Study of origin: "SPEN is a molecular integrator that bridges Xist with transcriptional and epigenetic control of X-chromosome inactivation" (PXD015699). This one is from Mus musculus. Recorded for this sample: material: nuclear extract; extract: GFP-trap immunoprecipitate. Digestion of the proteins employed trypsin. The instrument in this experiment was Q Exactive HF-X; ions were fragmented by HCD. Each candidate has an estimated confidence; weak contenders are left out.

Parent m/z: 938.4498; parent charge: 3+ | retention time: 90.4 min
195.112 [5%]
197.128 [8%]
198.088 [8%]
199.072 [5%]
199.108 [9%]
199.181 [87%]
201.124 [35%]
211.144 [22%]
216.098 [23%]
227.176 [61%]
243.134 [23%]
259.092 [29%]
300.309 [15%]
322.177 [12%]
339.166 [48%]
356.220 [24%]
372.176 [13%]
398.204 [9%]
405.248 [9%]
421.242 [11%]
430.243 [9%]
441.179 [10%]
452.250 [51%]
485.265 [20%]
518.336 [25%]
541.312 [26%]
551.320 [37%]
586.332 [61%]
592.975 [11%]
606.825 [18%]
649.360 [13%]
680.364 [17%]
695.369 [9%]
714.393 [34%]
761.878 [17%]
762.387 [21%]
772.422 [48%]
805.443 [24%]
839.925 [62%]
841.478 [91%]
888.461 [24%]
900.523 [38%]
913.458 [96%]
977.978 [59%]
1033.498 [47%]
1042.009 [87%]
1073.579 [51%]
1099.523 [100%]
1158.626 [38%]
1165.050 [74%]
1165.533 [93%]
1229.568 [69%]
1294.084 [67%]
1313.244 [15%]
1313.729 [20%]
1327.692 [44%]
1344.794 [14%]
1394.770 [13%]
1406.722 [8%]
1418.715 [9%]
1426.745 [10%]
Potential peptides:
1. LLEEMDQEFGVSTLVEEEFEQRR (confidence 0.90)
PTMs: none; Molecular formula: C121H189N31O44S; Mass error: +1.8 ppm; From protein: U4/U6.U5 tri-snRNP-associated protein 1 (Sart1, Q9Z315); Residues: 223-245
Fragment ions:
195.112 [5%] unknown
197.128 [8%] unknown
198.088 [8%] unknown
199.072 [5%] unknown
199.108 [9%] unknown
199.181 [87%] a2
201.124 [35%] unknown
211.144 [22%] unknown
216.098 [23%] unknown
227.176 [61%] b2
243.134 [23%] internal LE
259.092 [29%] internal EE
300.309 [15%] unknown
322.177 [12%] unknown
339.166 [48%] unknown
356.220 [24%] b3
372.176 [13%] internal LEE
398.204 [9%] unknown
405.248 [9%] unknown
421.242 [11%] unknown
430.243 [9%] unknown
441.179 [10%] unknown
452.250 [51%] unknown
485.265 [20%] b4
518.336 [25%] unknown
541.312 [26%] unknown
551.320 [37%] unknown
586.332 [61%] unknown
592.975 [11%] unknown
606.825 [18%] unknown
649.360 [13%] unknown
680.364 [17%] unknown
695.369 [9%] unknown
714.393 [34%] unknown
761.878 [17%] y12^2+
762.387 [21%] y12^2+ isotope
772.422 [48%] unknown
805.443 [24%] unknown
839.925 [62%] y14^2+
841.478 [91%] unknown
888.461 [24%] unknown
900.523 [38%] unknown
913.458 [96%] y15^2+
977.978 [59%] y16^2+
1033.498 [47%] y17-NH3^2+
1042.009 [87%] y17^2+
1073.579 [51%] unknown
1099.523 [100%] y18^2+
1158.626 [38%] unknown
1165.050 [74%] y19^2+
1165.533 [93%] unknown
1229.568 [69%] y20^2+
1294.084 [67%] y21^2+
1313.244 [15%] unknown
1313.729 [20%] unknown
1327.692 [44%] unknown
1344.794 [14%] unknown
1394.770 [13%] unknown
1406.722 [8%] unknown
1418.715 [9%] unknown
1426.745 [10%] unknown